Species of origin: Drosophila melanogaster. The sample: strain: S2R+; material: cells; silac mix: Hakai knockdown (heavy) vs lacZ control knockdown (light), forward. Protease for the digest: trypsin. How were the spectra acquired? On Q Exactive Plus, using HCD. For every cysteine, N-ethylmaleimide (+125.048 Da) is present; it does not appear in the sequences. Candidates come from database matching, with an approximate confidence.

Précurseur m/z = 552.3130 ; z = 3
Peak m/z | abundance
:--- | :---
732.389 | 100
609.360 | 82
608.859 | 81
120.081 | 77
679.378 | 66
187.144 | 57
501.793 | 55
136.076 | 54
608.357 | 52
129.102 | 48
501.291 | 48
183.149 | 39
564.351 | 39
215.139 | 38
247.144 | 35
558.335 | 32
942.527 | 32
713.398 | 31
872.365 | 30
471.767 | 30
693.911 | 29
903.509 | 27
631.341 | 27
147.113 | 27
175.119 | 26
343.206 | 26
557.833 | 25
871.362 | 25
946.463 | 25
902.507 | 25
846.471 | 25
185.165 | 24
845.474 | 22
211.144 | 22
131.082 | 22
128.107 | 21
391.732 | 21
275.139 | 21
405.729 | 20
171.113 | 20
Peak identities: y1 +K (147.113); y6 (631.341); y7 +T (732.389); y8 +I (845.474); y9 +P (942.527); y9^2+ (471.767); b2 +(+26)-TF (275.139); b6 (713.398); b7^2+ +P (405.729); y1-18 (129.102); a2 (247.144); imm F (120.081)
First choice: (+26)-TFNKPVPITADQAVK
P(correct): 35%
Other possibilities: none found